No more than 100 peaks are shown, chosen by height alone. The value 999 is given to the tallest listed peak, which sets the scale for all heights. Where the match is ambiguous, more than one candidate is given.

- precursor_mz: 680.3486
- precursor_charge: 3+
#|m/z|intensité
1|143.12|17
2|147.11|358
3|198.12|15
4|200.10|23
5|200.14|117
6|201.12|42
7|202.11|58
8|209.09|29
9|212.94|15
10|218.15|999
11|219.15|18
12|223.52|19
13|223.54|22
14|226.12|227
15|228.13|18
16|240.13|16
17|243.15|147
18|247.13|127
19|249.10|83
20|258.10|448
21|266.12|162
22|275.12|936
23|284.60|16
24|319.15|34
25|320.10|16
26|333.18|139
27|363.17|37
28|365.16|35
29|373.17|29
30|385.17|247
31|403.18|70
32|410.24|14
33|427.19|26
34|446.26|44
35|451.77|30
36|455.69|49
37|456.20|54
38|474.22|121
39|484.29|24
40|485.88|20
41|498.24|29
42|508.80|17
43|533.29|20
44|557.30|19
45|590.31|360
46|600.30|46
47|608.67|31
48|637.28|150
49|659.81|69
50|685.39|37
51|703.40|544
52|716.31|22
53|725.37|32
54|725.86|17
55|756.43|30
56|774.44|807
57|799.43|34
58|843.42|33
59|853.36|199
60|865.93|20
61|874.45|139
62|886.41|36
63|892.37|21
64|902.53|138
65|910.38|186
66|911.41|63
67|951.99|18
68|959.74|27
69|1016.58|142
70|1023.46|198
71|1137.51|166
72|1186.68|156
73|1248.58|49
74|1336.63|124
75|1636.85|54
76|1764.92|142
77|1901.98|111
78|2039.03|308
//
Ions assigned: 147.11: y1 +K | 218.15: y2 +A | 333.18: y3 +D | 446.26: y4 +L | 533.29: y5 +S | 590.31: y6 +G | 703.40: y7 +L | 774.44: y8 +A | 902.53: y9 +K | 451.77: y9(2+) | 1016.58: y10 +N | 508.80: y10(2+) | 1186.68: y12 +GL | 1636.85: y16 | 1764.92: y17 +Q | 1901.98: y18 +H | 275.12: b2 +HH | 403.18: b3 +Q | 474.22: b4 +A | 637.28: b5 +Y | 319.15: b5(2+) | 853.36: b7 +TD | 427.19: b7(2+) | 910.38: b8 +G | 455.69: b8(2+) | 1023.46: b9 +L | 1137.51: b10 +N | 1336.63: b12 +KA | 725.37: b13(2+) +L | 200.14: y2-H2O | 201.12: y2-NH3 | 685.39: y7-H2O | 756.43: y8-H2O | 874.45: y17-NH3(2+) | 385.17: b3-H2O | 892.37: b8-H2O | 1248.58: b11-NH3 | 659.81: b12-H2O(2+) | 247.13: a2 | 2039.03: prec | 200.10: int. QA | 228.13: int. LN | 243.15: int. NK | 266.12: int. HQ | 363.17: int. QAY | 373.17: int. GSLD | 219.15: y2+i | 456.20: b8(2+)+i
Top hit: HHQAYTDGLNKALGSLDAK
How sure: 99%
Molecular formula: C88H139N27O29
Calculated monoisotopic mass: 2038.0232 Da
Backbone bonds with an ion: 17 of 18
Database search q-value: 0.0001
Protein: Superoxide dismutase (sodA, A0A060HP82)
Organism: Nitrososphaera viennensis
Order taken from the database: T6-D7

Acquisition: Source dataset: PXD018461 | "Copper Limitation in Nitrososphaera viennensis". The sample was obtained from Nitrososphaera viennensis EN76. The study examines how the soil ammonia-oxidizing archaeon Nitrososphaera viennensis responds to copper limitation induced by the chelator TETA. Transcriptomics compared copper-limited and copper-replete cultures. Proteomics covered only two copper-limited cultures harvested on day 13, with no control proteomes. Recorded for this sample: strain: EN76; material: cells; treatment: copper limitation (TETA chelator); time: 13 days; extract: TRIzol protein extract. Peptides were produced with trypsin as the protease. Which instrument? Q Exactive Plus. Charge deconvolution was applied to those fragments whose charge was readable.